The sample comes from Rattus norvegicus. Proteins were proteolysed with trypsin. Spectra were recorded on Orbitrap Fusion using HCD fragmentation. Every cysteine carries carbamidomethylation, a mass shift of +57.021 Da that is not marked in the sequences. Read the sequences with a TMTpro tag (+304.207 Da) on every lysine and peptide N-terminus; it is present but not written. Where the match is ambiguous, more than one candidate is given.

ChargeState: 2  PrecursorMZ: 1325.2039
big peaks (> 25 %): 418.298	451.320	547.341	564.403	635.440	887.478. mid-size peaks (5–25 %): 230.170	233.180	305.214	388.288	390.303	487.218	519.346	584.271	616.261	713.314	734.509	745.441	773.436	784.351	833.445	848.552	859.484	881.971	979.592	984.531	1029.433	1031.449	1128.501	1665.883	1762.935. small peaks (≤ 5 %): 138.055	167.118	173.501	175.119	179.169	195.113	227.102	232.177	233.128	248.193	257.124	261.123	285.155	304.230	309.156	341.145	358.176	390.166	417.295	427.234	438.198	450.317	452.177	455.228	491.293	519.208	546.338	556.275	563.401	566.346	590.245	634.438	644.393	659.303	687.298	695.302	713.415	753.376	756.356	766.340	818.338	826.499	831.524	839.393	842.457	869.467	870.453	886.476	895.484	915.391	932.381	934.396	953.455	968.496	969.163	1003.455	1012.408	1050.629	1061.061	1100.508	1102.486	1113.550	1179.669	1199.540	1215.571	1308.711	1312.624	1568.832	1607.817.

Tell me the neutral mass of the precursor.
2648.393 Da, which is the difference m/z − 1.00728 multiplied by 2.

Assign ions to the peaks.
  167.12 int PP-CO
  195.11 int PP
  227.10 int EP
  233.13 int PY-CO
  261.12 int PY
  285.16 int NVA
  305.21 intact tag
  309.16 int NPP
  341.15 int PEN
  358.18 int PPY
  390.17 int PYE
  390.30 a1
  418.30 b1
  438.20 int PENP
  451.32 y1
  455.23 int PPPY
  487.22 int PPYE
  519.21 int PYEE
  519.35 a2
  547.34 b2
  564.40 y2
  584.27 int PPPYE
  590.25 int PYEEA
  616.26 int PPYEE
  635.44 y3
  644.39 b3
  687.30 int PPYEEA
  713.31 int PPPYEE
  734.51 y4
  745.44 a4
  773.44 b4
  831.52 y5-NH3
  833.45 y12 2+
  848.55 y5
  859.48 a5
  869.47 b5-H2O
  870.45 b5-NH3
  881.97 y13 2+
  887.48 b5
  979.59 y6
  984.53 b6
  1050.63 y7
  1179.67 y8
  1308.71 y9
  1568.83 y11
  1665.88 y12
  1762.94 y13

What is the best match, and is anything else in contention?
{"LEPENPPPYEEAMNVALK": "very high"}

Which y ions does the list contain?
y1, y2, y3, y4, y5, y6, y7, y8, y9, y11, y12 and y13.

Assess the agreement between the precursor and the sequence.
The expected m/z is 1325.2081, making the error -3.2 ppm.